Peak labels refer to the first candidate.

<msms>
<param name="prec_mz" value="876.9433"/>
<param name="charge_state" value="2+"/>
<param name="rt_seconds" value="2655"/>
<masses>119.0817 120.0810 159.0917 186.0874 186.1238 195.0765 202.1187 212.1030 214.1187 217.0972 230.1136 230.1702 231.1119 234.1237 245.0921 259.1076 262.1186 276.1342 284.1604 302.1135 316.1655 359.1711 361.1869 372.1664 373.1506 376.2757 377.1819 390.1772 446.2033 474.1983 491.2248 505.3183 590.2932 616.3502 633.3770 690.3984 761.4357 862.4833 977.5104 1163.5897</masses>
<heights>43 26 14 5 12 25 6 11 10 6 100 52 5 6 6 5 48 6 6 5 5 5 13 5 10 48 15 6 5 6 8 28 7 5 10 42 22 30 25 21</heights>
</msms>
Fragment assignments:
| m/z | ion |
|---|---|
| 376.2757 | y1 |
| 505.3183 | y2 |
| 633.3770 | y3 |
| 690.3984 | y4 |
| 761.4357 | y5 |
| 862.4833 | y6 |
| 977.5104 | y7 |
| 1163.5897 | y8 |
| 230.1136 | b2 |
| 377.1819 | b3 |
| 491.2248 | b4 |
| 590.2932 | b5 |
| 616.3502 | y3-NH3 |
| 212.1030 | b2-H2O |
| 359.1711 | b3-H2O |
| 474.1983 | b4-NH3 |
| 202.1187 | a2 |
| 186.0874 | int GQ |
| 186.1238 | int NV-CO |
| 214.1187 | int NV |
| 234.1237 | int FN-CO |
| 262.1186 | int FN |
| 276.1342 | int QF |
| 302.1135 | int WD |
| 361.1869 | int FNV |
| 390.1772 | int QFN |
| 120.0810 | Imm-F |
| 159.0917 | Imm-W |
| 230.1702 | cleaved tag |
Proposed peptides: {"TQFNVWDTAGQEK(+229.16)": "99%"}
Mods: a TMT 6/10/11-plex tag on K13 | Bonds covered: 11 of 12 | Source protein: GTP-binding nuclear protein Ran (P38545) | Position in protein: 58-70 | Organism: Plasmodium falciparum | Observed mass: 1751.872 Da

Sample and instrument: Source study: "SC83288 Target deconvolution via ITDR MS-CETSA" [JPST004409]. The origin of the sample is Plasmodium falciparum. Experimental condition: run type: fraction series; material: live cells; treatment: SC83288 dose series and vehicle (DMSO); thermal challenge temperature: 37 °C; TMT channels: 10-point SC83288 concentration range and DMSO; fraction: 8. Peptides were generated by digestion with trypsin. The instrument in this experiment was Q Exactive; ions were fragmented by HCD.